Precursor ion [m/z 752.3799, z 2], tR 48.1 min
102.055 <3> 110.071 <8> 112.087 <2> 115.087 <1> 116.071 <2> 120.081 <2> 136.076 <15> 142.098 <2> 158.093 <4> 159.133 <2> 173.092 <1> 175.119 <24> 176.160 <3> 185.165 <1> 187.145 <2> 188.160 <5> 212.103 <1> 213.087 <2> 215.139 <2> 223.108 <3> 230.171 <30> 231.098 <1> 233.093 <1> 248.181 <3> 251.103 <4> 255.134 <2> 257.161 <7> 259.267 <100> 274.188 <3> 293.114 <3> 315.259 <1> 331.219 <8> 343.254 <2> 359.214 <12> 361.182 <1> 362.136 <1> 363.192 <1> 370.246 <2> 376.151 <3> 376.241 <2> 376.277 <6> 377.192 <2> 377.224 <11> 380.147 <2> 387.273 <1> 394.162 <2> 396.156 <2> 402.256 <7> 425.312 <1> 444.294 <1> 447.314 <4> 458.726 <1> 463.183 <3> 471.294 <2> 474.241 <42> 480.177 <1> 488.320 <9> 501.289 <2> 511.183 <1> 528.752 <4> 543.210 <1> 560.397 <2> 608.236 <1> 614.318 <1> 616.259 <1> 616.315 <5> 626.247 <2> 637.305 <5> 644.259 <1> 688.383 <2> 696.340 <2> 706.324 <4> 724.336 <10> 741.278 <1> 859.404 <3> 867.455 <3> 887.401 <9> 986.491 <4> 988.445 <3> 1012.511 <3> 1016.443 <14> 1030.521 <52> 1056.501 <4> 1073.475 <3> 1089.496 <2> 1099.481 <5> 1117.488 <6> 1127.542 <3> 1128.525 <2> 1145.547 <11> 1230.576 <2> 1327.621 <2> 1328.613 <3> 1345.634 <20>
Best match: (tmt)-EDYSYETIVR [0.99]
Formula: C64[13C]4H103N14[15N]O23
Calculated mass: 1502.7456 Da
Explained intensity: 58%
Bond coverage: 9 of 9
Precursor neutral mass: 1502.745 Da
Assigned peaks:
ion	m/z
immonium E	102.06
immonium R-NH3	112.09
immonium Y	136.08
y1-NH3	158.09
y1	175.12
internal-TI-CO	187.15
internal-ET-H2O	213.09
internal-TI	215.14
internal-YS-CO	223.11
whole tag	230.17
internal-ET	231.10
internal-YS-H2O	233.09
internal-YS	251.10
y2-NH3	257.16
y2	274.19
internal-YE	293.11
a1	331.22
b1	359.21
internal-SYE-H2O	362.14
y3-NH3	370.25
internal-YET-H2O	376.15
internal-SYE	380.15
y3	387.27
internal-YET	394.16
y4-NH3	471.29
b2	474.24
y4	488.32
internal-YSYE	543.21
b3	637.31
a4	696.34
b4-H2O	706.32
b4	724.34
a5	859.40
y7	867.46
b5	887.40
a6	988.45
y8-H2O	1012.51
b6	1016.44
y8	1030.52
a7	1089.50
b7-H2O	1099.48
b7	1117.49
y9-H2O	1127.54
y9-NH3	1128.53
y9	1145.55
b8	1230.58

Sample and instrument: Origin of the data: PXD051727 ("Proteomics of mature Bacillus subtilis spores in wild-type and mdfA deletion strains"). The origin of the sample is Bacillus subtilis PY79. Conditions of this sample: strain: PY79; material: mature spores; extract: high pH reversed-phase peptide fraction; fraction: 1. The peptides result from digestion with trypsin. Tandem mass spectra were obtained on Orbitrap Fusion.